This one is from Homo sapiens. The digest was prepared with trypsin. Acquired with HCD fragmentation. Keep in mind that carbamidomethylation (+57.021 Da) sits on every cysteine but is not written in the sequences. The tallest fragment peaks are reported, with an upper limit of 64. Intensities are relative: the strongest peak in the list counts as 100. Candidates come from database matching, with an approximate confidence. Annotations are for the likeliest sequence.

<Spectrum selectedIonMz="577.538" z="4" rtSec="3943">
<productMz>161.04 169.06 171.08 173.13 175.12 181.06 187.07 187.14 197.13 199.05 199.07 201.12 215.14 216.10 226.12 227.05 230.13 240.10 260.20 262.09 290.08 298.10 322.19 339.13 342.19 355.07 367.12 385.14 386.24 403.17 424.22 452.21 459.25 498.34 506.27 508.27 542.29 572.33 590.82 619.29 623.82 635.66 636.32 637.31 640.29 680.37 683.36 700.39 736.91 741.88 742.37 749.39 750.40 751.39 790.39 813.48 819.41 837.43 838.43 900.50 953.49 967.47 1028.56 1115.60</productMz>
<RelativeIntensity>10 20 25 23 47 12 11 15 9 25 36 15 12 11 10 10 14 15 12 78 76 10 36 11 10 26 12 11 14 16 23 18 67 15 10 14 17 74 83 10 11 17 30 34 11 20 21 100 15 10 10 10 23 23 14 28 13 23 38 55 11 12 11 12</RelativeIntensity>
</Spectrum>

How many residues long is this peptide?
The peptide has 19 residues.

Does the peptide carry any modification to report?
None.

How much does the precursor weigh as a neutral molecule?
Using (m/z − 1.00728) × 4, the mass is 2306.123 Da.

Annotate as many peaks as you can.
y1 +R = 175.12 | y2 +F = 322.19 | y3 +H = 459.25 | y3++ = 230.13 | y4 +L = 572.33 | y5 +Q = 700.39 | y6 +L = 813.48 | y7 +S = 900.50 | y8 +Q = 1028.56 | y9 +S = 1115.60 | y13++ = 819.41 | y16+++ +GPL = 635.66 | b2 +CE = 290.08 | b3 +L = 403.17 | b11++ = 640.29 | y5-NH3 = 683.36 | y5-NH3++ = 342.19 | y8-NH3++ = 506.27 | y12-H2O++ = 741.88 | y12-NH3++ = 742.37 | a2 = 262.09 | internal-SL-CO = 173.13 | internal-SL = 201.12 | internal-SQ = 216.10

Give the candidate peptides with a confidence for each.
CELGPLHQQESQSLQLHFR
ID confidence: 0.99

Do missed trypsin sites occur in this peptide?
No site was missed.

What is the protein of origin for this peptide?
Integrin alpha-5 (ITGA5, P08648), residues 921 to 939.

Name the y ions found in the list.
y1, y2, y3, y4, y5, y6, y7, y8, y9, y13 and y16.